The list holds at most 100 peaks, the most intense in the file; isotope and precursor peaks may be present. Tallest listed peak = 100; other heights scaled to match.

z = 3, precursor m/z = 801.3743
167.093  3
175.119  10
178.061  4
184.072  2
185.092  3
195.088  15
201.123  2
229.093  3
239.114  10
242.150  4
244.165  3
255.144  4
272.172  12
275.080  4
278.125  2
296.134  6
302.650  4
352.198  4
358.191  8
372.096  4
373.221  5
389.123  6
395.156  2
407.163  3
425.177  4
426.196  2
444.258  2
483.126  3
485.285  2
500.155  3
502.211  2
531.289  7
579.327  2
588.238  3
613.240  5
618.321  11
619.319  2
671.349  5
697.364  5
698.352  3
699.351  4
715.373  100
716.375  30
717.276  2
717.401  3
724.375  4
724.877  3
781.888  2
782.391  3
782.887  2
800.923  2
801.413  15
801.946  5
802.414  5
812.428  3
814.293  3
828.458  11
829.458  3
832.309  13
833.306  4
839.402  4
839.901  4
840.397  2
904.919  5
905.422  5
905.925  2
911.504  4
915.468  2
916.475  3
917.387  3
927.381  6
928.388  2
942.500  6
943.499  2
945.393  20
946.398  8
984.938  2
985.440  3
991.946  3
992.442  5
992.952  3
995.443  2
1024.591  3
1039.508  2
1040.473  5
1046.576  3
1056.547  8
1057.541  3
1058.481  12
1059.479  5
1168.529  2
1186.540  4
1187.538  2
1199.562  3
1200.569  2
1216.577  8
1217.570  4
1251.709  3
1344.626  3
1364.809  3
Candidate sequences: {"GHTEYEDLLQC(cam)NNLPSSATPR": 0.99}
Calculated monoisotopic mass: 2401.0968 Da; Intensity explained: 71%; Bond coverage: 19 of 20; Order not fixed by the main ion series: G1-H2
Assignments: 167.093: a2; 175.119: y1; 185.092: internal PS; 195.088: b2; 229.093: internal NN; 239.114: internal HT; 242.150: internal LQ; 255.144: y2-NH3; 272.172: y2; 275.080: internal C(cam)N; 278.125: b3-H2O; 296.134: b3; 358.191: y7++; 373.221: y3; 389.123: internal C(cam)NN; 407.163: b4-H2O; 425.177: b4; 444.258: y4; 502.211: internal C(cam)NNL; 531.289: y5; 588.238: b5; 618.321: y6; 619.319: y6 isotope; 697.364: y7-H2O; 698.352: y7-NH3; 715.373: y7; 716.375: y7 isotope; 717.276: b6; 814.293: b7-H2O; 828.458: y8; 829.458: y8 isotope; 832.309: b7; 833.306: b7 isotope; 927.381: b8-H2O; 928.388: b8-H2O isotope; 942.500: y9; 943.499: y9 isotope; 945.393: b8; 946.398: b8 isotope; 1039.508: y10-NH3; 1040.473: b9-H2O; 1056.547: y10; 1057.541: y10 isotope; 1058.481: b9; 1059.479: b9 isotope; 1168.529: b10-H2O; 1186.540: b10; 1187.538: b10 isotope; 1199.562: y11-NH3; 1200.569: y11-NH3 isotope; 1216.577: y11; 1217.570: y11 isotope; 1344.626: y12

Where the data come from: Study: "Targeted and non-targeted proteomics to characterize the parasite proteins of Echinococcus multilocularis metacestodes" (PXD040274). Organism(s): Echinococcus multilocularis. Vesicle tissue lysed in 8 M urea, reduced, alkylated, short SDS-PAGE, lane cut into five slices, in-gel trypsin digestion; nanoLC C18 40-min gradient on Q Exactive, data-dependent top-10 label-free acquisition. The sample: material: metacestode vesicle tissue; method: nanoLC C18, Q Exactive, data-dependent label-free. The sample was digested using trypsin. MS2 fragmentation method: HCD.